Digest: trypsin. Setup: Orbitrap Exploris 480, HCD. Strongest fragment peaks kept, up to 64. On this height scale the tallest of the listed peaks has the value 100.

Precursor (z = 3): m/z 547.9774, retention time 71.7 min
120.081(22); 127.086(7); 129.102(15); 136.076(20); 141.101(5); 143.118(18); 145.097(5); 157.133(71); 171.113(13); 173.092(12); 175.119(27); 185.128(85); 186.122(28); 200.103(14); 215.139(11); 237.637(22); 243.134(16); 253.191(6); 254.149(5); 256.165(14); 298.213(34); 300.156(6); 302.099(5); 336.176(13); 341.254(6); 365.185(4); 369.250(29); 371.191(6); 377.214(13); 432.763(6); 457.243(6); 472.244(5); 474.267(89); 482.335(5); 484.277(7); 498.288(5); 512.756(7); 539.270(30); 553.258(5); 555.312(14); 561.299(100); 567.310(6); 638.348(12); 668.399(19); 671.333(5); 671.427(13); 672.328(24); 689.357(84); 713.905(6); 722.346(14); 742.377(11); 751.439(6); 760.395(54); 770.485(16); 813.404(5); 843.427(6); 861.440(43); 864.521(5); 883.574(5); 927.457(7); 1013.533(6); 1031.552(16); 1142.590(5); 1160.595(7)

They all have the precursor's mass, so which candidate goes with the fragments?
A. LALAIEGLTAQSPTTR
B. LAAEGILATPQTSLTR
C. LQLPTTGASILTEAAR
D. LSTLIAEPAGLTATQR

A

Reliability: 0.99
Fragment ions:
m/z 143.118: GL-CO internal
m/z 145.097: TA-CO internal
m/z 157.133: a2
m/z 171.113: GL internal
m/z 173.092: TA internal
m/z 175.119: y1
m/z 185.128: b2
m/z 200.103: AQ internal
m/z 215.139: LT internal
m/z 237.637: y4 2+
m/z 243.134: IE internal
m/z 256.165: ALA internal
m/z 298.213: b3
m/z 300.156: IEG internal
m/z 336.176: y6-H2O 2+
m/z 341.254: a4
m/z 369.250: b4
m/z 371.191: AIEG internal
m/z 377.214: y3
m/z 457.243: y4-NH3
m/z 474.267: y4
m/z 482.335: b5
m/z 561.299: y5
m/z 668.399: b7
m/z 672.328: y6-NH3
m/z 689.357: y6
m/z 742.377: y7-H2O
m/z 760.395: y7
m/z 843.427: y8-H2O
m/z 861.440: y8
m/z 864.521: b9-H2O
m/z 1013.533: y10-H2O
m/z 1031.552: y10
m/z 1142.590: y11-H2O
m/z 1160.595: y11